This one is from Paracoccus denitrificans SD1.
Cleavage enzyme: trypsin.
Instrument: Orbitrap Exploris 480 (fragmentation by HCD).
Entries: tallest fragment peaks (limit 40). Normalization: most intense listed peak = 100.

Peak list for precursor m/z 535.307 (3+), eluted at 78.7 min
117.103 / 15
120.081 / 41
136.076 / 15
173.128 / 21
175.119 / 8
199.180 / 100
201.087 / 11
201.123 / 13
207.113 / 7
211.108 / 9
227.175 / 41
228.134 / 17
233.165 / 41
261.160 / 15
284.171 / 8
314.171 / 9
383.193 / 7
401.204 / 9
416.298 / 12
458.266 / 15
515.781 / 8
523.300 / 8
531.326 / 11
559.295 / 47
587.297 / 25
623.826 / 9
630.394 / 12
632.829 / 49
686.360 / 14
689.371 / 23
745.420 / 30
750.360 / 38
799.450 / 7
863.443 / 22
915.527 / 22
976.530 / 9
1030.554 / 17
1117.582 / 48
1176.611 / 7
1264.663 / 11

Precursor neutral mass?
The expression (m/z − 1.00728) × 3 evaluates to 1602.899 Da.

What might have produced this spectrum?
LIIFSDGLDVDKIR
Est. probability: 0.99

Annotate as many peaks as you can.
y(1)+ = 175.119 | y(3)+ = 416.298 | y(4)+ = 531.326 | y(5)+ = 630.394 | y(6)+ = 745.420 | y(8)+ = 915.527 | y(8)++ = 458.266 | y(9)+ = 1030.554 | y(9)++ = 515.781 | y(10)+ = 1117.582 | y(10)++ = 559.295 | y(11)+ = 1264.663 | y(11)++ = 632.829 | y(12)++ = 689.371 | b(2)+ = 227.175 | y(11)-H2O++ = 623.826 | a(2)+ = 199.180 | internal IF-CO = 233.165 | internal IF = 261.160 | imm(F) = 120.081
Looks chimeric with: VQSIAELLYGM(+15.99)VHK (3+), giving b(2)+ = 228.134 | y(2)+ = 284.171 | y(5)+ = 587.297 | y(6)+ = 750.360 | y(7)+ = 863.443 | y(8)+ = 976.530 | y(10)+ = 1176.611